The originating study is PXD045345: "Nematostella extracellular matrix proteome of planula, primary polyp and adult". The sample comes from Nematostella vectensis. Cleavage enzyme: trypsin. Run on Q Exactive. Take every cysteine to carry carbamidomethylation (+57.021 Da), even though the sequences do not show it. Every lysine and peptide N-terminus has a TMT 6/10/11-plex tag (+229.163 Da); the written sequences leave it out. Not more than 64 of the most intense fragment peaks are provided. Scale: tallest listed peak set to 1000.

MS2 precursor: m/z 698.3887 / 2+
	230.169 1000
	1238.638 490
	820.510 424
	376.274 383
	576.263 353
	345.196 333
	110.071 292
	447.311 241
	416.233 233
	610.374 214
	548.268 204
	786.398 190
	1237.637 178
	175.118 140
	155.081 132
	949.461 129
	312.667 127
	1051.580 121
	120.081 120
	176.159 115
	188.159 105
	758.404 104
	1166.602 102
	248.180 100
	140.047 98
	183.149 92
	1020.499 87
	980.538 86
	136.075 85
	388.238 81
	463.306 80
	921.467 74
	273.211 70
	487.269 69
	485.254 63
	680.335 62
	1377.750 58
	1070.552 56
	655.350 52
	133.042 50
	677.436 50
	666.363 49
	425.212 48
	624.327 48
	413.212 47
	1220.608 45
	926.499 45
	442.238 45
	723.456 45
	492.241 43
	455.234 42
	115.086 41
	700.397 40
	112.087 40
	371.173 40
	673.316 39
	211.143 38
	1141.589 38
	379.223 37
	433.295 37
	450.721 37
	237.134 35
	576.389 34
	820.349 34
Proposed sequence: N(deam)ACPLYAK
P(correct): 0.99
Alternatives: none found
Mods: deamidation on N1 | Theoretical neutral mass: 1394.7634 Da | Mass error: -0.4 ppm | Share of listed intensity explained: 58% | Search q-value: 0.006 | Organism: Nematostella vectensis | Neutral mass: 1394.763 Da | Stretches of unproven order: none
Matched peaks: y1 +K at 376.274, y2 +A at 447.311, y3 +Y at 610.374, y4 +L at 723.456, y5 +P at 820.510, y6 +C at 980.538, y7 +A at 1051.580, b1 +N(deam) at 345.196, b2 +A at 416.233, b3 +C at 576.263, b4 +P at 673.316, b5 +L at 786.398, b6 +Y at 949.461, b7 +A at 1020.499, a2 at 388.238, a3 at 548.268, a5 at 758.404, a6 at 921.467, internal PL-CO at 183.149, internal PL at 211.143, internal CPL at 371.173, immonium C(cam) at 133.042, immonium Y at 136.075, whole tag at 230.169